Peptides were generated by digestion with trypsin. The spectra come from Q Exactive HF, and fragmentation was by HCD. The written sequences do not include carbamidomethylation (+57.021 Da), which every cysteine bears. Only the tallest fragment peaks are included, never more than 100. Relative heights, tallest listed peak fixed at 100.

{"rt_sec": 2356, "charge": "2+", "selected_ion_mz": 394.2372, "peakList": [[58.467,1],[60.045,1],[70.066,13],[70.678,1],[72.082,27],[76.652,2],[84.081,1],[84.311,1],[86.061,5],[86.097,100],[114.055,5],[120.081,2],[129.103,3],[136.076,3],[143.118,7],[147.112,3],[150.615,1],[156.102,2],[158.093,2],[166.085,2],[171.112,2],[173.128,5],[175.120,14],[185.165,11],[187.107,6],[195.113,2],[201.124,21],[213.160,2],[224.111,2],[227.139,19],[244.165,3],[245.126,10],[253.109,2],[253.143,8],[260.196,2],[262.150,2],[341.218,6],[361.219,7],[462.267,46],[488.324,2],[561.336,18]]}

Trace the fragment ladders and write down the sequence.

Precursor (2+) at m/z 394.2372: neutral mass 786.460 Da.

y ions: C-terminus first, starting mass water plus a proton (19.018):
y1 175.120: +156.102 = R
y2 262.150: +87.030 = S
y3 361.219: +99.069 = V
y4 462.267: +101.048 = T
y5 561.336: +99.069 = V
Step from the last y ion to MH+: 226.13 = residues left unassigned

b series from the N-terminal end, starting value H+ (1.007):
b1 114.055: +113.048 = A with the terminal +42.01
b2 227.139: +113.084 = L/I

Peptide: (ac)-ALVTVSR | calculated mass: 786.460 Da. These steps cannot tell L from I.

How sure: 0.99
Labelled peaks: 86.097 = imm. L/I; 462.267 = y4; 72.082 = imm. V; 201.124 = int VT; 227.139 = b2; 561.336 = y5; 175.120 = y1; 185.165 = int LV-28; 245.126 = y2-17; 361.219 = y3; 187.107 = int VS; 114.055 = b1; 173.128 = int VT-28; 86.061 = a1; 158.093 = y1-17; 262.150 = y2; 213.160 = int LV; 60.045 = imm. S